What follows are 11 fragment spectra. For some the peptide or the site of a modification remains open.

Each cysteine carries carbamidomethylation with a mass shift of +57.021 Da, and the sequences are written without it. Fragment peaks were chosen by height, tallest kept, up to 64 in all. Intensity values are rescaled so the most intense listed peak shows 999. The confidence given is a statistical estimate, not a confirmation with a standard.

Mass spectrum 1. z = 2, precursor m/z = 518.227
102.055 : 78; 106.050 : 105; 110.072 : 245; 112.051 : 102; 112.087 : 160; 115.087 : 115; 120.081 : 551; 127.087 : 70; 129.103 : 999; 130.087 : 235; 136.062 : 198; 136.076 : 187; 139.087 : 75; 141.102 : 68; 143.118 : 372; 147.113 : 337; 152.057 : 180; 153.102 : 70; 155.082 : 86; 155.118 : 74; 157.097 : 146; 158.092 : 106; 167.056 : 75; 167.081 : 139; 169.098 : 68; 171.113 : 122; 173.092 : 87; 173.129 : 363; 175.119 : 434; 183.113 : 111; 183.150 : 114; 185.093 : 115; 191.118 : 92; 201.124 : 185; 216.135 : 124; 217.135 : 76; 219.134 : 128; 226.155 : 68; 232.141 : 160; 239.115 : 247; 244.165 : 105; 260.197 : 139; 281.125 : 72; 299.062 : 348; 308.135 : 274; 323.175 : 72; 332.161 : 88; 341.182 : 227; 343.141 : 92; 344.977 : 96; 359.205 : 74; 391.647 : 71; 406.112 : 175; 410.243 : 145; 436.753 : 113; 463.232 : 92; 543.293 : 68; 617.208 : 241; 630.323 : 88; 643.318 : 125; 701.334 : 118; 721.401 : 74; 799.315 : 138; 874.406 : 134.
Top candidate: no reliable match

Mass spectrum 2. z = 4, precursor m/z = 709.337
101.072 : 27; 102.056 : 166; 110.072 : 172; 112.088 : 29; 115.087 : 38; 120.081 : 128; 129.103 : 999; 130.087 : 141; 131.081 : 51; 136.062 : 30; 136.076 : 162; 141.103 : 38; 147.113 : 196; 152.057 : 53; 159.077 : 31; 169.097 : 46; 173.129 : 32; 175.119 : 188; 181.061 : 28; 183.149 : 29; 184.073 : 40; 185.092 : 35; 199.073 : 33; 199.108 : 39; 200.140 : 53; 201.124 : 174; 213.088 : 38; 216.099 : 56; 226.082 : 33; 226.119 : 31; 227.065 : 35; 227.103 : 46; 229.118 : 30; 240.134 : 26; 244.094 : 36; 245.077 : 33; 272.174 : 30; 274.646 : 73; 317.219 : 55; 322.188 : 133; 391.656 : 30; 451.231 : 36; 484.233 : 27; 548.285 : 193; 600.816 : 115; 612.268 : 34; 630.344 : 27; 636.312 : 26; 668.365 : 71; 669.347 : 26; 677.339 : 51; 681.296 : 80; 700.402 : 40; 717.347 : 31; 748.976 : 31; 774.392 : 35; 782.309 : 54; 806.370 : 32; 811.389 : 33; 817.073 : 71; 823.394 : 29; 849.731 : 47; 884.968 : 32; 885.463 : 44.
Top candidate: no peptide assigned

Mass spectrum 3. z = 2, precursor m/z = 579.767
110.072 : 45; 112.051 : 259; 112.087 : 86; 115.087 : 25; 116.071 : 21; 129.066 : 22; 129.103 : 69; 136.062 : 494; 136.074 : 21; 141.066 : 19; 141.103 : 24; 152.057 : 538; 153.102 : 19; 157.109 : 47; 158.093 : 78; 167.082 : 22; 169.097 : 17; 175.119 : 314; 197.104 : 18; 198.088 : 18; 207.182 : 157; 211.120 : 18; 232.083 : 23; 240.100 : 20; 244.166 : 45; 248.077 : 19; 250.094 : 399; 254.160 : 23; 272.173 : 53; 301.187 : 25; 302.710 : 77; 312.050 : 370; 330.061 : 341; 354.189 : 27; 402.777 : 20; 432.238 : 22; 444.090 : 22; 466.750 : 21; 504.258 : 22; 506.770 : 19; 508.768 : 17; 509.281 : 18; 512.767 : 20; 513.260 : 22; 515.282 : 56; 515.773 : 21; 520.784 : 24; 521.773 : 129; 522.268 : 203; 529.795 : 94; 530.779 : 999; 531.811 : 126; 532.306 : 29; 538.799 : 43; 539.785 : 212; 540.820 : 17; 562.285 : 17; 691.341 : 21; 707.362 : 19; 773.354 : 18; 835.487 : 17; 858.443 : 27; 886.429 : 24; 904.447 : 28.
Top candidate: unidentified

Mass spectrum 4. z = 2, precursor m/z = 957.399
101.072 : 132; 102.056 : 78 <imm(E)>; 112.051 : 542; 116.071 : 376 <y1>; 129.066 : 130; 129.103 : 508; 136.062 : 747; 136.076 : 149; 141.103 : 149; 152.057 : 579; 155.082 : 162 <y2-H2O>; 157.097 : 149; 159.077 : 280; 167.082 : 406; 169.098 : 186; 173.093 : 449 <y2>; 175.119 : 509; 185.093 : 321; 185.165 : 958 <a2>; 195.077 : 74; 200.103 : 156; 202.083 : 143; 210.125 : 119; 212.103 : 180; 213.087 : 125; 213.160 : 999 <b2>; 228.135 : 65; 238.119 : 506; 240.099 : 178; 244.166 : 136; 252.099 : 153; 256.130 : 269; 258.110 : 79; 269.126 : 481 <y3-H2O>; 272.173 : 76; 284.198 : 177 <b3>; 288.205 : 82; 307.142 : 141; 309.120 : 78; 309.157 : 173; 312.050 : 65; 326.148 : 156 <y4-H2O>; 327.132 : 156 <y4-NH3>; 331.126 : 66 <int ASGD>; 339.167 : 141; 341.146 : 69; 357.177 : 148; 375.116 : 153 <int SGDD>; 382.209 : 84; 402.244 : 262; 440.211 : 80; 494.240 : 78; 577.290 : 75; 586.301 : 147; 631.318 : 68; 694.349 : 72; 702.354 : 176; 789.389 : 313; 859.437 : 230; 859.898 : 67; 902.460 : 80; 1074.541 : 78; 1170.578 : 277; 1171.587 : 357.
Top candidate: VLASGDDVDMKT(+79.97)EEGNGP [less likely, 25%]; or VLAS(+79.97)GDDVDMKTEEGNGP [less likely, 25%]
The doubt is over which residue is modified.

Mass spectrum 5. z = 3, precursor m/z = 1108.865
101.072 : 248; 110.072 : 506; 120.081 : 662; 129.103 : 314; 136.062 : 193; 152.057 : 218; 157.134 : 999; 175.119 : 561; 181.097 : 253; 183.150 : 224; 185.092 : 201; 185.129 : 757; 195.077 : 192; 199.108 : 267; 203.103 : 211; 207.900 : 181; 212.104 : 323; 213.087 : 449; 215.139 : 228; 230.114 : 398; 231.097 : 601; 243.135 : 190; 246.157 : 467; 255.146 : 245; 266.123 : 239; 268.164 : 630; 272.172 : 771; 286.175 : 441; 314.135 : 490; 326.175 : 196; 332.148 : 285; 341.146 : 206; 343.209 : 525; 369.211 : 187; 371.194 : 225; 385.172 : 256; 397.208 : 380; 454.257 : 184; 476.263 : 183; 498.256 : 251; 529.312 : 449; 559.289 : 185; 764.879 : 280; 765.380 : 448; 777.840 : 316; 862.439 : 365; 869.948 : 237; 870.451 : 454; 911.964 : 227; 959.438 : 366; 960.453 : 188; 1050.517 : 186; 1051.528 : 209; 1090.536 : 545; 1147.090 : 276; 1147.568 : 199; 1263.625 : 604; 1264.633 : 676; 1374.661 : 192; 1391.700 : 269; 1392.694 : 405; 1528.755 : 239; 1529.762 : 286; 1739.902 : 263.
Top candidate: no reliable match

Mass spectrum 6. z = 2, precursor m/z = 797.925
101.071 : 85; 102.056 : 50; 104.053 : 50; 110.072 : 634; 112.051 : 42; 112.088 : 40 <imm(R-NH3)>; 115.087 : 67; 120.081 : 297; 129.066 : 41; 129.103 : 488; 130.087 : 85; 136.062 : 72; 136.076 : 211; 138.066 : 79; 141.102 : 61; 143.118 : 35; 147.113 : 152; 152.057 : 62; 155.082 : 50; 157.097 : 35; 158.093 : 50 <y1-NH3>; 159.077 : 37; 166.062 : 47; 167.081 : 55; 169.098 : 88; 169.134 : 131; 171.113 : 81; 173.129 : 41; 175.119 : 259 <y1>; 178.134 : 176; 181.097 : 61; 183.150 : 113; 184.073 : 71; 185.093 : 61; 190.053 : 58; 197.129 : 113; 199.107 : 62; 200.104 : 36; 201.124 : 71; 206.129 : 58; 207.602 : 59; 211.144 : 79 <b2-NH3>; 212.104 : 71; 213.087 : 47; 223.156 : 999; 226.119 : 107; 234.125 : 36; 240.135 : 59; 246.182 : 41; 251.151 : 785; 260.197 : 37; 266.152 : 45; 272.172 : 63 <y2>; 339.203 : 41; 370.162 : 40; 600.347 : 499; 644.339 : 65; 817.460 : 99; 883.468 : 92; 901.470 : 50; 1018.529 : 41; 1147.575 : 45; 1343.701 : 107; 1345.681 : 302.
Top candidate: KVSGKAATATT(+79.97)ARPR [less likely, 20%]; or KVSGKAATAT(+79.97)TARPR [less likely, 20%]; or KVSGKAAT(+79.97)ATTARPR [less likely, 10%]; or HLPVYTPADPAVASR selected as M+1 [less likely, 5%]

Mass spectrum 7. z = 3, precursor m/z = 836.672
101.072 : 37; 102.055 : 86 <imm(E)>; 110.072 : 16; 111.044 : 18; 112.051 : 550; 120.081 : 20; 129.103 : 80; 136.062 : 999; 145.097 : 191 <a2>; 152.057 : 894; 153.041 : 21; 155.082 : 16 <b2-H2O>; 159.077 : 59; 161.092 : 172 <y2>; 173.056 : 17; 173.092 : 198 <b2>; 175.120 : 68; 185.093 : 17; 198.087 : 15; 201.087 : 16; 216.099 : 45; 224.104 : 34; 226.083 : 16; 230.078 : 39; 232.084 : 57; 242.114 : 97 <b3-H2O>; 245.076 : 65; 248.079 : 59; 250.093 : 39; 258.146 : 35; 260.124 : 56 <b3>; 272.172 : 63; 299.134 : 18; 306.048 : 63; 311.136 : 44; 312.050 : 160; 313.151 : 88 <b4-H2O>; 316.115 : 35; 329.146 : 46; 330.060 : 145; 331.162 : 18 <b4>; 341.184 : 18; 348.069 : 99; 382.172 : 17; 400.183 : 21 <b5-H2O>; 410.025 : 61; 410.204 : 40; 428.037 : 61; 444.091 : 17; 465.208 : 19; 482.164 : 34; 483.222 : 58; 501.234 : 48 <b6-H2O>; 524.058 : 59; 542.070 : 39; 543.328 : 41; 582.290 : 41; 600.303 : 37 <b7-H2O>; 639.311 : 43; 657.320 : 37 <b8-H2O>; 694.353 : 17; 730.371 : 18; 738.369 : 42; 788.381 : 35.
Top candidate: TASASTVGVTNGTTNDGSSS(+79.97)NGGDEAA [less likely, 15%]; or TASASTVGVTNGTTNDGSS(+79.97)SNGGDEAA [less likely, 15%]; or TASASTVGVTNGTTNDGS(+79.97)SSNGGDEAA [less likely, 15%]
The doubt is over which residue is modified.

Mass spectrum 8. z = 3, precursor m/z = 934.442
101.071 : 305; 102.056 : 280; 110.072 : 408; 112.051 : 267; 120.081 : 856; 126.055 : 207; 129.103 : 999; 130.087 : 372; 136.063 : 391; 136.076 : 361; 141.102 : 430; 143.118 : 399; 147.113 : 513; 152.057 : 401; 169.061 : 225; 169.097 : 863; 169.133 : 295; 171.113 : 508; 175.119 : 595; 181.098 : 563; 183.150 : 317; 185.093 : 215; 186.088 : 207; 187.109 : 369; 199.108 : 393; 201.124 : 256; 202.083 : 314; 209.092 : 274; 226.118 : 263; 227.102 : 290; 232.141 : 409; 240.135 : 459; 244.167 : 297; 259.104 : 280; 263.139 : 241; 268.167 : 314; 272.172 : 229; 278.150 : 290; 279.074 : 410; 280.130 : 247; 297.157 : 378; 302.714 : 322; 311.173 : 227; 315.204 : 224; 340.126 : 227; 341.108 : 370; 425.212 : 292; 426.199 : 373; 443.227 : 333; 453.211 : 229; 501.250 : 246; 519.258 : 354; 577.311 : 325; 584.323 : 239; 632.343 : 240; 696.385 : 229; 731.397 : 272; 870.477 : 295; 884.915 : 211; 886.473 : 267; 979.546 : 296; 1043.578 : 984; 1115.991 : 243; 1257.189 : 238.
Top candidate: no reliable match

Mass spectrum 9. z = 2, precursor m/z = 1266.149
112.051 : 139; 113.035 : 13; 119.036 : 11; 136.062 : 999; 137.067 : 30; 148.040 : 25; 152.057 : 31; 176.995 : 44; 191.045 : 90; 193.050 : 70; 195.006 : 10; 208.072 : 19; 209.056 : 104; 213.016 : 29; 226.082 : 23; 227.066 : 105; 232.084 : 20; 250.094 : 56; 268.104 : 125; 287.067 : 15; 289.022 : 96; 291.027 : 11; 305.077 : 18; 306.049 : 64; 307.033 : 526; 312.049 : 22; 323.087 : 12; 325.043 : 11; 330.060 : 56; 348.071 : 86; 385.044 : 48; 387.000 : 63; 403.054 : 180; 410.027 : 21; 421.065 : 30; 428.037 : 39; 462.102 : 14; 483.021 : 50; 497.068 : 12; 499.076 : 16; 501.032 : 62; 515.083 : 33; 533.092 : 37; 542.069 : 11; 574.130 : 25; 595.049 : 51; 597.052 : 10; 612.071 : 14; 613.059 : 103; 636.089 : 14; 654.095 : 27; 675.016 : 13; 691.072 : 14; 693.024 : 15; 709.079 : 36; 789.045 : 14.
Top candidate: unassigned

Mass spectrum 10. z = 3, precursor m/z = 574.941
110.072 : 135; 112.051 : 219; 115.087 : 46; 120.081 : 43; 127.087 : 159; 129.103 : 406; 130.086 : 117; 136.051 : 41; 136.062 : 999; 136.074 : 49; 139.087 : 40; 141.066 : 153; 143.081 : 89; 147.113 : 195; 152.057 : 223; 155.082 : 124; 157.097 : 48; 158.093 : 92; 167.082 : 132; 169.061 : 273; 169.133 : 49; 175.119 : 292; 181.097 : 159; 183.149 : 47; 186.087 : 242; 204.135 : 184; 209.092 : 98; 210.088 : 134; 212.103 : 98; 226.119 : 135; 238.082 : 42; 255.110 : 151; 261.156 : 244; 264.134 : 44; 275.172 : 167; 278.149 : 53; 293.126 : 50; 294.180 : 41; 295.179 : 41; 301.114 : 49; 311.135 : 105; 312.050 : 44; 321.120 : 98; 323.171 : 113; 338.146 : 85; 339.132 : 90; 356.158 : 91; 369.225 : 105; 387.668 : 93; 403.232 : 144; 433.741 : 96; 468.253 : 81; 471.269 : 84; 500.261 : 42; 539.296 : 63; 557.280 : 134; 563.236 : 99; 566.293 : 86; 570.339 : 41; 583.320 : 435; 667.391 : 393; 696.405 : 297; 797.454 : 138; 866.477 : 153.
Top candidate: no peptide assigned

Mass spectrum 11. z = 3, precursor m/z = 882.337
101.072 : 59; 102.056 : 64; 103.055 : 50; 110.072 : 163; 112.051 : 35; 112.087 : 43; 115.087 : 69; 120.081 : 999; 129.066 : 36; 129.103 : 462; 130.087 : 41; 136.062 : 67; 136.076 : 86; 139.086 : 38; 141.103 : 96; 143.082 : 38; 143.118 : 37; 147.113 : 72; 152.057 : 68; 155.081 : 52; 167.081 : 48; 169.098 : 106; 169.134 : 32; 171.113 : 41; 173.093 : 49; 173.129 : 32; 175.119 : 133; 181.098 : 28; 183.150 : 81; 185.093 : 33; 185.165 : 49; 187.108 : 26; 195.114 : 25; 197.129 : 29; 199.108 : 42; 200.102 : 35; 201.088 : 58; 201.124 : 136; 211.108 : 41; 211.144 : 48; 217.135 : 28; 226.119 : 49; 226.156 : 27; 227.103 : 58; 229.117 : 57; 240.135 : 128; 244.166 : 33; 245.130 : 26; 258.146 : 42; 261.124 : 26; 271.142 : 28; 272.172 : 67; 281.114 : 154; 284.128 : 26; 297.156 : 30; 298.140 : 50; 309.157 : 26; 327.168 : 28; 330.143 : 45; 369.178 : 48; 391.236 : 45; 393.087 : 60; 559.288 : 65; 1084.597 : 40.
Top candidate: unassigned

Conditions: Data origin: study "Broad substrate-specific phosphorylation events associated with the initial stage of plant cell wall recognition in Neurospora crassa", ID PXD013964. Material from Neurospora crassa was analysed. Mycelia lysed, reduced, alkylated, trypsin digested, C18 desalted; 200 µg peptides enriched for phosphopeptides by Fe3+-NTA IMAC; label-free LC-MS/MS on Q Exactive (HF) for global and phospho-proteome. For digestion, trypsin was used.